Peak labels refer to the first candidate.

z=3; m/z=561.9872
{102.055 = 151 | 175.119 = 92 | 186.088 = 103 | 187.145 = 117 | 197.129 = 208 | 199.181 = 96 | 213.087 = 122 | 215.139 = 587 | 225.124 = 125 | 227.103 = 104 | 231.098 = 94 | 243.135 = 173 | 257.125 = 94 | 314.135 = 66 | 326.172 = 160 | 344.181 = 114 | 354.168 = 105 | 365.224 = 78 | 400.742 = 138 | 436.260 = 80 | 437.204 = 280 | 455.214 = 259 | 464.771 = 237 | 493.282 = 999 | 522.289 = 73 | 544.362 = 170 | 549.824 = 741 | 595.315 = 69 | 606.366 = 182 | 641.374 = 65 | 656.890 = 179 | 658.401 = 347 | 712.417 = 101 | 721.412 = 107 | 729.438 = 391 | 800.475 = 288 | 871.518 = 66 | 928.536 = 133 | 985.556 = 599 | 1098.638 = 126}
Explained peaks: 102.055 is a1 | 175.119 is y1 | 186.088 is int(AN) | 213.087 is int(ET-18) | 215.139 is a2 | 225.124 is b2-18 | 231.098 is int(ET) | 243.135 is b2 | 257.125 is int(AAN) | 344.181 is a3 | 354.168 is b3-18 | 365.224 is y7^2+ | 400.742 is y8^2+ | 436.260 is y9^2+ | 455.214 is b4-18 | 464.771 is y10^2+ | 493.282 is y11^2+ | 544.362 is y5 | 549.824 is y12^2+ | 606.366 is y13^2+ | 641.374 is y6-17 | 656.890 is y14^2+ | 658.401 is y6 | 712.417 is y7-17 | 721.412 is y15^2+ | 729.438 is y7 | 800.475 is y8 | 871.518 is y9 | 928.536 is y10 | 985.556 is y11 | 1098.638 is y12
Sequence: ELETLIGGAAANGAIKR
Probability: 0.99
Molecular formula: C72H126N22O24
Theoretical neutral mass: 1682.9315 Da
Share of listed intensity explained: 86%
From protein: H(2)-forming methylenetetrahydromethanopterin dehydrogenase related protein (hmdII, Q6LWJ3)
Location: 318-334
Species: Methanococcus maripaludis
Measured neutral mass: 1682.940 Da

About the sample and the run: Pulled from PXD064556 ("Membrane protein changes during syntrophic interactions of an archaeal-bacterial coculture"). The study covers Nitratidesulfovibrio vulgaris str. Hildenborough and Methanococcus maripaludis S2. Sample details: treatment: monoculture; material: whole cells; medium: CCMA medium, anaerobic, 37 °C; time: stationary phase. The digest was prepared with trypsin. MS/MS on Orbitrap Exploris 480, fragmentation by HCD.